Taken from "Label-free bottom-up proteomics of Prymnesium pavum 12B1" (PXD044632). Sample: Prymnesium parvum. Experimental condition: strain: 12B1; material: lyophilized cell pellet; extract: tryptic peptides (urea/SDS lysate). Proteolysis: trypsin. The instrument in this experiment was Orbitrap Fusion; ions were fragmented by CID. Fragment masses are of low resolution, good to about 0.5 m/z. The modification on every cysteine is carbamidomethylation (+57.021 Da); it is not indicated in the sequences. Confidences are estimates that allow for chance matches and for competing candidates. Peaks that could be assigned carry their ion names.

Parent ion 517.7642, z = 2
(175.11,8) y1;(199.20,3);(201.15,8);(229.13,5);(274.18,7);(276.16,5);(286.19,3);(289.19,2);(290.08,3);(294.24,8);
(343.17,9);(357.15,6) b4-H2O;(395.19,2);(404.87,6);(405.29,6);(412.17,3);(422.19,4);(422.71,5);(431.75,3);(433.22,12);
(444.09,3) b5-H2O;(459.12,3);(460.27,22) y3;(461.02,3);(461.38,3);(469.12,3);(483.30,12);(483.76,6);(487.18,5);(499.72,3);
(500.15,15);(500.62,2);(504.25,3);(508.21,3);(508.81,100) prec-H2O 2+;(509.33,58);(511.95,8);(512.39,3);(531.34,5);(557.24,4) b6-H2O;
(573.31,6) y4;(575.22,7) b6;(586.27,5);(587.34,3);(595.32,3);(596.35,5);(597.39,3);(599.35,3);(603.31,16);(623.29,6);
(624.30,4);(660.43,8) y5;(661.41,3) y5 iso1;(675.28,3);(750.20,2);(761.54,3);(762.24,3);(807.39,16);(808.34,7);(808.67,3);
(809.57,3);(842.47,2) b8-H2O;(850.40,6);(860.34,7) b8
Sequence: GDTTSIWVR (0.99)
Mods: none
Elemental formula: C45H71N13O15
Theoretical neutral mass: 1033.5193 Da
Error: -5.2 ppm
Intensity explained: 35%
Bond coverage: 4 of 8
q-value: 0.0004
Source protein: UDP-galactose transporter (AB1Y20_012851, A0AB34IKI8)
Protein positions: 221-229
Neutral mass: 1033.514 Da
Residues the ladder does not order: G1-T4, W7-V8